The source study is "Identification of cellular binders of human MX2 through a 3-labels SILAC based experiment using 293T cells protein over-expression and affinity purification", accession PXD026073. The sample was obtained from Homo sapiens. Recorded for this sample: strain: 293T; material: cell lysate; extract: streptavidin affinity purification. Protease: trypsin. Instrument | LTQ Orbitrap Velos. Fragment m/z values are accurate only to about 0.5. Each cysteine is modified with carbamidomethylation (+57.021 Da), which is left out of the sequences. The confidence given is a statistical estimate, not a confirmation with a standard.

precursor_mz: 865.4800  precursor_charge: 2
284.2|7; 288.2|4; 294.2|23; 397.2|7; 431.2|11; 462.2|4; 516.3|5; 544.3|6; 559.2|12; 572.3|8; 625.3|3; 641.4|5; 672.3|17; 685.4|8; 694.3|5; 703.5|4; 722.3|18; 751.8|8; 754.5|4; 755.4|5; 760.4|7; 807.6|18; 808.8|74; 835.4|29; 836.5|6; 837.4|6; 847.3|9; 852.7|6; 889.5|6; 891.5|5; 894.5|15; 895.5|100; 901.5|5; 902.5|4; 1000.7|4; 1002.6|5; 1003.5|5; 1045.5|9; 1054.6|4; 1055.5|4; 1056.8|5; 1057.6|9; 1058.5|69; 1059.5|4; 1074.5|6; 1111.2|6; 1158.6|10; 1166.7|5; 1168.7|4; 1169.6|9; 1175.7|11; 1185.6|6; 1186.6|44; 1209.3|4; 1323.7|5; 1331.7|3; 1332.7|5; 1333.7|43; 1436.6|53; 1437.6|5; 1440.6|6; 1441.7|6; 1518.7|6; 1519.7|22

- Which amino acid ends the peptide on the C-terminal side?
  R, that is, arginine.

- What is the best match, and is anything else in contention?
  IPWFQYPIIYDIR[Label:13C(6)]
Confidence: fairly high, 90%
Close rivals: n/a

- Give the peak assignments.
  294.2	y2
397.2	b3
516.3	a4
544.3	b4
572.3	y4
672.3	b5
685.4	y5
760.4	y11^2
808.8	y12^2
835.4	b6
836.5	b6+i
895.5	y7
1045.5	b8
1058.5	y8
1059.5	y8+i
1158.6	b9
1168.7	y9-H2O
1169.6	y9-NH3
1186.6	y9
1333.7	y10
1436.6	b11
1437.6	b11+i
1519.7	y11

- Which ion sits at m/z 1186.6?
  m/z 1186.6 corresponds to y9, i.e. the last 9 residues (QYPIIYDIR), charge 1+.

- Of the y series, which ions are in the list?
  y2, y4, y5, y7, y8, y9, y10, y11 and y12.